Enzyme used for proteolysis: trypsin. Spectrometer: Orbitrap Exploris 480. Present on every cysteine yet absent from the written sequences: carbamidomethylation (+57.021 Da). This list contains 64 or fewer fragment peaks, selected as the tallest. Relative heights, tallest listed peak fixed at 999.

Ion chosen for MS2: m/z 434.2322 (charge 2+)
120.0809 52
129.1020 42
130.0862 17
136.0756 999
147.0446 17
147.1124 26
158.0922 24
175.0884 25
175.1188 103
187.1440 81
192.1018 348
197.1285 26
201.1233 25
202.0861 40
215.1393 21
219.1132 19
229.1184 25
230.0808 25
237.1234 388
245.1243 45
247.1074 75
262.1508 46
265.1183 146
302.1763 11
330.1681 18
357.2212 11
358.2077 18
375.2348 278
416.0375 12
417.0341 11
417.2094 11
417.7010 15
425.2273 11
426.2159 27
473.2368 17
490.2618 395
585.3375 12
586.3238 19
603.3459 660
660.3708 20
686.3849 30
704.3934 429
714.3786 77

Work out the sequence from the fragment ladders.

A neutral mass of 866.450 Da follows from the precursor at m/z 434.2322 with charge 2+.

With water plus a proton (19.018) as the starting point, the y ladder from the C-terminus reads:
y1 175.1188: +156.1010 = R
y2 262.1508: +87.0320 = S
y3 375.2348: +113.0840 = L/I
y4 490.2618: +115.0270 = D
y5 603.3459: +113.0841 = L/I
y6 704.3934: +101.0475 = T
From the final y ion to the full peptide (MH+): 163.06 = Y

The peptide comes out as YTIDLSR, calculated mass 866.450 Da. These steps cannot tell L from I.

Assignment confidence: 0.99
Identified fragments: Y immonium = 136.0756, y1-NH3 = 158.0922, y1 = 175.1188, internal TI-CO = 187.1440, internal TI-H2O = 197.1285, internal LS = 201.1233, internal TI = 215.1393, internal ID = 229.1184, a2 = 237.1234, y2-NH3 = 245.1243, b2-H2O = 247.1074, y2 = 262.1508, b2 = 265.1183, y5 2+ = 302.1763, internal TID = 330.1681, y3-H2O = 357.2212, y3-NH3 = 358.2077, y3 = 375.2348, p-H2O 2+ = 425.2273, y4-NH3 = 473.2368, y4 = 490.2618, y5-H2O = 585.3375, y5-NH3 = 586.3238, y5 = 603.3459, y6-H2O = 686.3849, y6 = 704.3934